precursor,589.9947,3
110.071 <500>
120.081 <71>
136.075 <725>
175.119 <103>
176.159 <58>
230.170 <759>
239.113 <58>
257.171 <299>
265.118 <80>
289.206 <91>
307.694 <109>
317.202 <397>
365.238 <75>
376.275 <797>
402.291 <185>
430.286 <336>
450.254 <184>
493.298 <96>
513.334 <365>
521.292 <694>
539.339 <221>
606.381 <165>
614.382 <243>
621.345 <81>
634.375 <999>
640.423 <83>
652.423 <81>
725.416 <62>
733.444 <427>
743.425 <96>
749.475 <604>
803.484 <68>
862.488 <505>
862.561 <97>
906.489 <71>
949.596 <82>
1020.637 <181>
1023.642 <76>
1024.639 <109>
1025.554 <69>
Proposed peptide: (tmt)-GYALVEYETHK(tmt) [secure, 99%]
Calculated monoisotopic mass: 1766.9609 Da | Precursor mass error: +0.8 ppm | Intensity explained: 70% | Backbone bonds with an ion: 9 of 10 | Neutral mass: 1766.962 Da | Stretches of unproven order: G1-Y2
Assignments: 376.275 = y1; 513.334 = y2; 257.171 = y2++; 614.382 = y3; 307.694 = y3++; 743.425 = y4; 906.489 = y5; 450.254 = b2; 521.292 = b3; 634.375 = b4; 733.444 = b5; 862.488 = b6; 1025.554 = b7; 725.416 = y4-H2O; 493.298 = a3; 606.381 = a4; 239.113 = TH internal; 110.071 = Imm-H; 136.075 = Imm-Y; 230.170 = whole tag

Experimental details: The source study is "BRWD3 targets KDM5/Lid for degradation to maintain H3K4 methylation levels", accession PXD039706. The analysed material came from Drosophila melanogaster. Recorded for this sample: material: embryos; time: 18-24 h after egg laying; extract: anti-HA immunoprecipitation; mixed conditions: BRWD3-HA IP and Oregon-R control IP, 3 replicates each. Cleavage enzyme: trypsin. Instrument: Orbitrap Fusion (fragmentation by HCD).